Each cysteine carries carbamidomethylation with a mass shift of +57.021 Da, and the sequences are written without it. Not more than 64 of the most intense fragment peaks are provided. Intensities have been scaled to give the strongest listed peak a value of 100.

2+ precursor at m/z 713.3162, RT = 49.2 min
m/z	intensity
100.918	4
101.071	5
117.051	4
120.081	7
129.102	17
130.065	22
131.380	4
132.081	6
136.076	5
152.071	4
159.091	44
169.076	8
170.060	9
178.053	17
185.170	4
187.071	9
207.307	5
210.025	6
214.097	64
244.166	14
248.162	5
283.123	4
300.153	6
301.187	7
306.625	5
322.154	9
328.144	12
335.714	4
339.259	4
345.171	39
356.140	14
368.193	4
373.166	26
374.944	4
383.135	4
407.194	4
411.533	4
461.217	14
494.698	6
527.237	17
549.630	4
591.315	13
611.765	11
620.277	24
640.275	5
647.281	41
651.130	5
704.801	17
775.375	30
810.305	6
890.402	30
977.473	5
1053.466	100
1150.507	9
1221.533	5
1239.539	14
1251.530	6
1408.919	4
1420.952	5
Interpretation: WWYDKGECGPK (near certain, 99%)
Monoisotopic mass: 1424.6183 Da
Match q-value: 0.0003
Measured neutral mass: 1424.618 Da
Fragment annotation: y1-H2O at 129.102 | immonium Y at 136.076 | immonium W at 159.091 | int GE at 187.071 | y2 at 244.166 | y3 at 301.187 | a2 at 345.171 | b2 at 373.166 | int YDK at 407.194 | y4 at 461.217 | y9^2 at 527.237 | y10-NH3^2 at 611.765 | y10^2 at 620.277 | y6 at 647.281 | precursor-NH3^2 at 704.801 | y7 at 775.375 | y8 at 890.402 | y9 at 1053.466 | y10-H2O at 1221.533 | y10 at 1239.539

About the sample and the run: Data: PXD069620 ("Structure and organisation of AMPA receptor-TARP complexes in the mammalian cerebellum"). The biological source of the sample is Sus scrofa domesticus. Native AMPA receptor complexes were purified from pig cerebellar synaptosomes with a GluA4-selective nanobody and analysed by label-free semi-quantitative proteomics to define core subunit and auxiliary subunit (TARP) composition. Triplicate purifications compared digitonin solubilisation, solubilisation with LMNG, and digitonin solubilisation after immunodepletion of GluA2. The sample: material: cerebellar synaptosome AMPA receptor complexes; treatment: GluA4 nanobody (Nb74) pull-down. Cleaved with trypsin. Fragment spectra were generated by HCD and measured on Q Exactive Plus.